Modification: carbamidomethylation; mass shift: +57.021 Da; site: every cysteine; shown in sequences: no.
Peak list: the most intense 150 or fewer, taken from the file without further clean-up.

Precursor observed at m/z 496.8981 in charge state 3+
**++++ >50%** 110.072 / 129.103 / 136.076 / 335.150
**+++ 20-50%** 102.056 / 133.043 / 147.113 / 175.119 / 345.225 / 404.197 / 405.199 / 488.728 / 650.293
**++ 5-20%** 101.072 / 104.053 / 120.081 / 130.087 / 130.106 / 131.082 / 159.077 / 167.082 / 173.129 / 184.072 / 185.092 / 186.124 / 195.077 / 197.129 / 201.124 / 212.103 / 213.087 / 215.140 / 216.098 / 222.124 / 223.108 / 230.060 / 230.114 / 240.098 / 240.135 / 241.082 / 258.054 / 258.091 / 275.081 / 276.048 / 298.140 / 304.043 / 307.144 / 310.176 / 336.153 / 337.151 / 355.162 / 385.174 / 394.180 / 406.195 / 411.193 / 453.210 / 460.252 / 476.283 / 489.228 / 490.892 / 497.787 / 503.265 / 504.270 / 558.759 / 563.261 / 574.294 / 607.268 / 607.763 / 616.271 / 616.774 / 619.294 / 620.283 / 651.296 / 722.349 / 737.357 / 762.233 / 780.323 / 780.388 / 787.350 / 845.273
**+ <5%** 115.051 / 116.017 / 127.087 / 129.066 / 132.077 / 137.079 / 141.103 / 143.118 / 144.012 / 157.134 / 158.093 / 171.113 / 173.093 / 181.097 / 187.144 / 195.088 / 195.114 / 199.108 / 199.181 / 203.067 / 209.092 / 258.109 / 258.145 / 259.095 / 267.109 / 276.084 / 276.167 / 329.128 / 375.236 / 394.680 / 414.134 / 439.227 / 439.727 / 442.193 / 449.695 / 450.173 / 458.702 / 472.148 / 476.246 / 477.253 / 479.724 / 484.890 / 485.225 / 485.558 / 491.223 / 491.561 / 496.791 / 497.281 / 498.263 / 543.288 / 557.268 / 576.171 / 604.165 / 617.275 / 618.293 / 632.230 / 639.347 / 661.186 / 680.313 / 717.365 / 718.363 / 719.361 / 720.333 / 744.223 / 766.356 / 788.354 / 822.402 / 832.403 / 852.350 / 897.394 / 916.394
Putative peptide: EKDSLEHSLDCR
Reliability: 0.99
PTMs: only the fixed ones | Error: +3.4 ppm | Share of listed intensity explained: 29% | Cleavages seen: 10 of 11 | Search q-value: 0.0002 | From protein: Major antigen-like (LOC116302483, A0A6P8IMP2) | Residues the ladder does not order: S4-L5
Peak identities: 175.119: y1, 335.150: y2, 450.173: y3, 563.261: y4, 650.293: y5, 787.350: y6, 394.180: y6^2+, 916.394: y7, 458.702: y7^2+, 558.759: y9^2+, 616.271: y10^2+, 680.313: y11^2+, 258.145: b2, 158.093: y1-NH3, 385.174: y6-H2O^2+, 449.695: y7-H2O^2+, 607.268: y10-H2O^2+, 240.135: b2-H2O, 355.162: b3-H2O, 442.193: b4-H2O, 411.193: b7-H2O^2+, 102.056: a1, 490.892: precursor-H2O^3+, 453.210: internal-HSLD, 110.072: H immonium, 133.043: C(cam) immonium, 336.153: y2 13C, 394.680: y6^2+ 13C, 491.223: precursor-H2O^3+ 13C, 491.561: precursor-H2O^3+ 13C2, 616.774: y10^2+ 13C, 617.275: y10^2+ 13C2, 651.296: y5 13C, 788.354: y6 13C

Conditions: In terms of species, the sample is from Actinia fragacea. Sample conditions: extract: SDT buffer protein extract, trypsin digest. For digestion, trypsin was used. Note that the data were acquired on Q Exactive HF with HCD fragmentation.